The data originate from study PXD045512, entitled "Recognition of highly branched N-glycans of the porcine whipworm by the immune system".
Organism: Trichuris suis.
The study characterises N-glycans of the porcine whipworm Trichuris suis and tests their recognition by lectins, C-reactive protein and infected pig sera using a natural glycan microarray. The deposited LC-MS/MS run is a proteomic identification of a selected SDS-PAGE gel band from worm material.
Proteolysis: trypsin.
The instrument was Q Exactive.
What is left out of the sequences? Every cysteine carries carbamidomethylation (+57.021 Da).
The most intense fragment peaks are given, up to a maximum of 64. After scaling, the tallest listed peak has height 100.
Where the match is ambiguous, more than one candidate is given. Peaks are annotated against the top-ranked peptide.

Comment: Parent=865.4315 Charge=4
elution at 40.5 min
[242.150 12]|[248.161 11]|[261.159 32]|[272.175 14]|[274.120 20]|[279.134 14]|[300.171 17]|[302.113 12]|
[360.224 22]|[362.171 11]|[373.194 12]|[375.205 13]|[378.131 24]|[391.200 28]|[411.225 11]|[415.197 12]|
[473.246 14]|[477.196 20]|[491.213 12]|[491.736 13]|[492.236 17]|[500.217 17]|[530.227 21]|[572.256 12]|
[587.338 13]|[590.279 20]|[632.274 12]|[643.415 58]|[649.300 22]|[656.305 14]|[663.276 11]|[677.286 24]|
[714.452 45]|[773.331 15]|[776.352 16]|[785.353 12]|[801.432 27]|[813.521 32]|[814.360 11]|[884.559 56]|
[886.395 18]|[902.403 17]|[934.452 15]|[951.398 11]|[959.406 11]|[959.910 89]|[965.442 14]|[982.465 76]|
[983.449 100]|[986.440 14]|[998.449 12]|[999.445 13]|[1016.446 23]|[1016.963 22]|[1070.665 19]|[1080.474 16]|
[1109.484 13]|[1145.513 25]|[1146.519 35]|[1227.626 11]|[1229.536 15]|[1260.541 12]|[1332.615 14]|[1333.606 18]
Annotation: 242.15 int AVA, 261.16 b2, 360.22 y4, 643.42 y7, 714.45 y8, 773.33 b19^3+, 813.52 y9, 884.56 y10, 902.40 b14^2+, 951.40 b15-NH3^2+, 959.91 b15^2+, 1016.45 b16^2+, 1070.67 y12, 1080.47 b17^2+, 1229.54 b21-H2O^2+
Leading candidate: FLAQYKDHYCTFNDDIQGTASVAVAGLLAAAK
Est. probability: 90%
PTMs: only the fixed ones
Formula: C155H236N40O48S
Theoretical neutral mass: 3457.6976 Da
Error: -0.2 ppm
Matched intensity: 33%
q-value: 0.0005
Neutral mass: 3457.697 Da
Order not fixed by the main ion series: F1-L2, A3-D14, G18-T19, S21-V22, G26-L28, A29-K32